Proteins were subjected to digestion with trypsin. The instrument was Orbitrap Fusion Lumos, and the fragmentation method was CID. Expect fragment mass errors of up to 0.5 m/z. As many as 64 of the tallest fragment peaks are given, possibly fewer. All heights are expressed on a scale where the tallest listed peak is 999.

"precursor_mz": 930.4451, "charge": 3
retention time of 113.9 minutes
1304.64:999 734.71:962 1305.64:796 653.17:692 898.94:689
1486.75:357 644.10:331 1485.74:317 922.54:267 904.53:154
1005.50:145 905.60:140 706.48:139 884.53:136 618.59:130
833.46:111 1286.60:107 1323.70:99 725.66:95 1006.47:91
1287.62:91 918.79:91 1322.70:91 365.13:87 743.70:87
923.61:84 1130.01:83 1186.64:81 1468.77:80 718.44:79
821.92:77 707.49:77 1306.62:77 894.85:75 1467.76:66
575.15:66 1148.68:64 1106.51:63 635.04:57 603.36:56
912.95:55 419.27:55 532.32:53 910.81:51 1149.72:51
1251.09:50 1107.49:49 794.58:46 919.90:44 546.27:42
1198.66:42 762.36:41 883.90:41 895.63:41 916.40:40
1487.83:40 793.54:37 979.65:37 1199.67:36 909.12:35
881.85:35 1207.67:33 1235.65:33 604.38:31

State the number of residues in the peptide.
23 residues long.

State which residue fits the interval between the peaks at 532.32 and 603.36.
The spacing comes out at 71.04. That corresponds to alanine (A), residue mass 71.04.

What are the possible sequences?
[TMT6plex]-LTYVSEPESSYPTTATDDALEDR
Posterior probability: 99%

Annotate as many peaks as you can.
| m/z | ion |
|---|---|
| 419.27 | y3 |
| 532.32 | y4 |
| 603.36 | y5 |
| 718.44 | y6 |
| 833.46 | y7 |
| 1005.50 | y9 |
| 1106.51 | y10 |
| 1304.64 | y12 |
| 653.17 | y12^2 |
| 734.71 | y13^2 |
| 706.48 | b4 |
| 793.54 | b5 |
| 922.54 | b6 |
| 1148.68 | b8 |
| 1235.65 | b9 |
| 618.59 | b9^2 |
| 1322.70 | b10 |
| 1485.74 | b11 |
| 743.70 | b11^2 |
| 1130.01 | b19^2 |
| 916.40 | y8-H2O |
| 1286.60 | y12-H2O |
| 904.53 | b6-H2O |
| 707.49 | b4+i |
| 923.61 | b6+i |
| 1006.47 | y9+i |
| 1107.49 | y10+i |
| 1149.72 | b8+i |
| 1287.62 | y12-H2O+i |
| 1305.64 | y12+i |
| 1486.75 | b11+i |